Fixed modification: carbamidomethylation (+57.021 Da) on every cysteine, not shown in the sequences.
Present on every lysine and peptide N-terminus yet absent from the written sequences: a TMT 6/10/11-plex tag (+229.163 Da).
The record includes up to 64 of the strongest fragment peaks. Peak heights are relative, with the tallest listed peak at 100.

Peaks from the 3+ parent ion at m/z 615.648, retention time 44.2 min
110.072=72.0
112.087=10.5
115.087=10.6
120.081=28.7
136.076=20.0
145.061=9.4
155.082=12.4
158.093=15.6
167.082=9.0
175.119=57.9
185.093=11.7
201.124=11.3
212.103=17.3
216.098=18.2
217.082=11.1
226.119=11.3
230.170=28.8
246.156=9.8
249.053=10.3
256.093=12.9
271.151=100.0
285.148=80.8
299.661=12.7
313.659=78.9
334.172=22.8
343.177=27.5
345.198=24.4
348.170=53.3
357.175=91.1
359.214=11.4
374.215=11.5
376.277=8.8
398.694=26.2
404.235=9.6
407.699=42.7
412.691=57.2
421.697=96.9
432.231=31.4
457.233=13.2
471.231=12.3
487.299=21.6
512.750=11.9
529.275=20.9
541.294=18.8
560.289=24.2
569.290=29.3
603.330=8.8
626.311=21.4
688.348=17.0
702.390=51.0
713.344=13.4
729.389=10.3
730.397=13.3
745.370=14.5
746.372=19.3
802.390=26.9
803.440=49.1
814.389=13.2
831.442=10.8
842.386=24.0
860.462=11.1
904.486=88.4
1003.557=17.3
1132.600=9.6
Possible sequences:
1) N(+0.98)SHGSEVTTSQLQAR (confident)
Monoisotopic mass: 1843.9227 Da; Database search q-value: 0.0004; Order not fixed by the main ion series: S10-Q11
Peaks accounted for: imm(H) 110.07; imm(R-17) 112.09; int(GS) 145.06; y1-17 158.09; y1 175.12; int(VT) 201.12; int(SQ) 216.10; int(SE) 217.08; tag ion 230.17; y2 246.16; b3^2+ 285.15; b4^2+ 313.66; b1 345.20; b5-18^2+ 348.17; b5^2+ 357.18; y3 374.22; a2 404.24; b6-18^2+ 412.69; b6^2+ 421.70; b2 432.23; b7^2+ 471.23; y4 487.30; b8-18^2+ 512.75; a3 541.29; b3 569.29; b4 626.31; y6 702.39; b5 713.34; y7 803.44; a6 814.39; b6 842.39; y8 904.49; y9 1003.56; y10 1132.60

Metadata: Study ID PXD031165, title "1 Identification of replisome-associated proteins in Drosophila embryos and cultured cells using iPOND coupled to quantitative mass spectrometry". Derived from Drosophila melanogaster. Experimental condition: extract: iPOND streptavidin pull-down of EdU-labelled nascent chromatin; multiplexed conditions: EdU pulse and thymidine chase replicates. Protease: trypsin. Ion dissociation was performed by HCD.